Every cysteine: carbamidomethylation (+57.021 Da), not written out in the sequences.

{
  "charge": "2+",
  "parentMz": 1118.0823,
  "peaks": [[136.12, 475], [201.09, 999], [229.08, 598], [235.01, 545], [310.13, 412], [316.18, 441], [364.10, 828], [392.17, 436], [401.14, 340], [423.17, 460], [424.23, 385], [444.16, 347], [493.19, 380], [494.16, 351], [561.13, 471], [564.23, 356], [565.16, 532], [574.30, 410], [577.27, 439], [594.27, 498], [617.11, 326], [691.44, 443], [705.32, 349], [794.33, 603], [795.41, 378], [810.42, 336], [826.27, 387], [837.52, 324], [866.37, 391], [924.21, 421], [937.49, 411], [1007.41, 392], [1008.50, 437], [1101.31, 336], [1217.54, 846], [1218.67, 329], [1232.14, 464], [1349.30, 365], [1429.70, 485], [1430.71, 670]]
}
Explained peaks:
310.13 → y2
594.27 → y5
794.33 → y7
1007.41 → y10
1217.54 → y12
1429.70 → y14
229.08 → b2
392.17 → b3
705.32 → b6
574.30 → b5-H2O
201.09 → a2
364.10 → a3
564.23 → a5
136.12 → immonium Y
795.41 → y7 isotope
1218.67 → y12 isotope
Likeliest peptide: EVYAELTPDPIAAASLGQVYK 0.99
Modified residues: none; Calculated monoisotopic mass: 2234.1471 Da; Error: +1.3 ppm; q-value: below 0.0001; Organism: Trichodesmium erythraeum; Order taken from the database: E1-V2, A4-L6, P8-D9, P10-I11, S15-L16, G17-V19, Y20-K21

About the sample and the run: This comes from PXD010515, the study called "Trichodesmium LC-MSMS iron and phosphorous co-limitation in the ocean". Species sampled: Trichodesmium erythraeum IMS101. Conditions of this sample: strain: IMS101. Proteolytic enzyme: trypsin. Measurements were performed with Orbitrap Fusion as the instrument. Fragment tolerance: 0.5 m/z.